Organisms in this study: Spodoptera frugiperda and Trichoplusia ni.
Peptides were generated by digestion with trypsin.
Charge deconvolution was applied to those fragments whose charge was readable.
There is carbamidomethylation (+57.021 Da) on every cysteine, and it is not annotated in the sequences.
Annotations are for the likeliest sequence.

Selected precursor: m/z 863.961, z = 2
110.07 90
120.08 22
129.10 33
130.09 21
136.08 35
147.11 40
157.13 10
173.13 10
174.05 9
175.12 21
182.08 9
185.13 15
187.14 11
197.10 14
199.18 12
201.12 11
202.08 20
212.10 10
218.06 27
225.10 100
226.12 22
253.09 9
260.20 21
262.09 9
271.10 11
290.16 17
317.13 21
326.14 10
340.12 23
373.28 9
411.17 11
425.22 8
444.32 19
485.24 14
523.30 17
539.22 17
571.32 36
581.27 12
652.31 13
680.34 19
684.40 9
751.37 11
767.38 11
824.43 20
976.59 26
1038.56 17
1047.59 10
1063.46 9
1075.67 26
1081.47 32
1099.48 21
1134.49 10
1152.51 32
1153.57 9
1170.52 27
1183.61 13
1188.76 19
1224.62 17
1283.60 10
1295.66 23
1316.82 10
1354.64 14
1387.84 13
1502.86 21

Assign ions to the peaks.
110.07 [imm(H)], 129.10 [y1-18], 130.09 [y1-17], 147.11 [y1], 157.13 [int. AI-28], 173.13 [int. SL-28], 185.13 [int. AI], 197.10 [a2], 201.12 [int. SL], 202.08 [int. NS], 225.10 [b2], 260.20 [y2], 373.28 [y3], 444.32 [y4], 581.27 [b5], 680.34 [b6], 1047.59 [y10], 1081.47 [b10-18], 1099.48 [b10], 1152.51 [b11-18], 1170.52 [b11], 1283.60 [b12], 1354.64 [b13]

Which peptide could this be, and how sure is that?
- HSLNEVSMNSAIALIK	secure